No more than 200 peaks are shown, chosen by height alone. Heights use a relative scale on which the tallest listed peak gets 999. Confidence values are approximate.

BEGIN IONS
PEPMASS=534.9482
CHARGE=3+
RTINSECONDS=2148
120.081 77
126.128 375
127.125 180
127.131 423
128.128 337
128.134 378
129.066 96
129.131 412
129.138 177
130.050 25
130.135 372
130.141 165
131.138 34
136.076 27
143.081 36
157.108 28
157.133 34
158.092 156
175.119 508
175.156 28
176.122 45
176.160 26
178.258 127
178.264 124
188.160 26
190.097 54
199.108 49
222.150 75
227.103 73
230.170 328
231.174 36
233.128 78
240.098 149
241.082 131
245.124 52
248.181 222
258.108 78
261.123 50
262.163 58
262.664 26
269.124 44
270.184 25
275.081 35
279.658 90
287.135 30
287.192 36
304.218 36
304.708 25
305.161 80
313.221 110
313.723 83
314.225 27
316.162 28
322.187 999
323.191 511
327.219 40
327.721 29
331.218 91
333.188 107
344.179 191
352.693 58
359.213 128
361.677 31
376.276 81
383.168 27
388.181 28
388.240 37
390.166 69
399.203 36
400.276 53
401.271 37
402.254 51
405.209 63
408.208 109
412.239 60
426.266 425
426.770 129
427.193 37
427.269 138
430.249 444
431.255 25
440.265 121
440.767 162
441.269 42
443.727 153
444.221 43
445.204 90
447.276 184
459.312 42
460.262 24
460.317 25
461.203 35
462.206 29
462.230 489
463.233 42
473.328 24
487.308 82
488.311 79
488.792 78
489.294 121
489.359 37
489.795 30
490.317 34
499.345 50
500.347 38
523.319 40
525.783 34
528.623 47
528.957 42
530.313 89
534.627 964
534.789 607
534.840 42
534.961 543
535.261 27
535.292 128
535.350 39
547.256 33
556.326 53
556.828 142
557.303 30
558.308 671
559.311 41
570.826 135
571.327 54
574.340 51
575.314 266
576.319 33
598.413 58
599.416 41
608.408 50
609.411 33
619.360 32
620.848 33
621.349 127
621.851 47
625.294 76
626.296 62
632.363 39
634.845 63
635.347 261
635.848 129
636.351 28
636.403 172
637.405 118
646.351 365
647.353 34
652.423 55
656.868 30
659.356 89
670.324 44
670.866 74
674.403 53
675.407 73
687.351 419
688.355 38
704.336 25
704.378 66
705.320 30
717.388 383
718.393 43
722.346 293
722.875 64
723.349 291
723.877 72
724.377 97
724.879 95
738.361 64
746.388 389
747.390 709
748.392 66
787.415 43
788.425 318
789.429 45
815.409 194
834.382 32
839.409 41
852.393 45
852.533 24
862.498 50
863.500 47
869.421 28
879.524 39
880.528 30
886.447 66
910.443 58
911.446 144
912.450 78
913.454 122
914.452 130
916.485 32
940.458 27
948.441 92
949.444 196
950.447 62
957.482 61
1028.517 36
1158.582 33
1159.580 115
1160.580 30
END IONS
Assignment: (tmt)-EAQEQAAALGTER (99%)
PTMs: a TMT 6/10/11-plex tag on the N-terminus; Calculated monoisotopic mass: 1601.8212 Da; Precursor error: +1.0 ppm; Intensity explained: 37%; Backbone bonds with an ion: 11 of 12; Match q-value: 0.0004; Order not shown by the fragments: T11-E12
Peaks accounted for: {"175.119": "y1", "405.209": "y3", "462.230": "y4", "575.314": "y5", "646.351": "y6", "717.388": "y7", "788.425": "y8", "916.485": "y9", "359.213": "b1", "430.249": "b2", "558.308": "b3", "687.351": "b4", "815.409": "b5", "886.447": "b6", "957.482": "b7", "1028.517": "b8", "157.108": "y1-H2O", "158.092": "y1-NH3", "287.135": "y2-NH3", "388.181": "y3-NH3", "444.221": "y4-H2O", "445.204": "y4-NH3", "557.303": "y5-H2O", "412.239": "b2-H2O", "670.324": "b4-NH3", "869.421": "b6-NH3", "940.458": "b7-NH3", "331.218": "a1", "402.254": "a2", "530.313": "a3", "659.356": "a4", "787.415": "a5", "230.170": "intact tag", "126.128": "reporter", "127.125": "reporter", "127.131": "reporter", "128.128": "reporter", "128.134": "reporter", "129.131": "reporter", "129.138": "reporter", "130.135": "reporter", "130.141": "reporter", "131.138": "reporter", "176.122": "y1+i", "231.174": "intact tag+i", "431.255": "b2+i", "463.233": "y4+i", "559.311": "b3+i", "576.319": "y5+i", "647.353": "y6+i", "688.355": "b4+i", "718.393": "y7+i", "789.429": "y8+i"}
Probable second peptide in the scan: (tmt)-GRPLPEPYEASR (3+, m/z 534.29): y3 333.188, y5 625.294, y6 722.346, b6 879.524, y8 948.441, y10 1158.582

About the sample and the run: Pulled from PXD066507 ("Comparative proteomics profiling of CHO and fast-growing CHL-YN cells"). The material is from Cricetulus griseus. The sample: tmt channels: CHO-K1-IgG cells, CHL-YN-IgG cells, lung tissue (triplicates); fraction: 23. Protease for the digest: trypsin. Mass spectrometer Orbitrap Fusion Lumos, fragmentation HCD.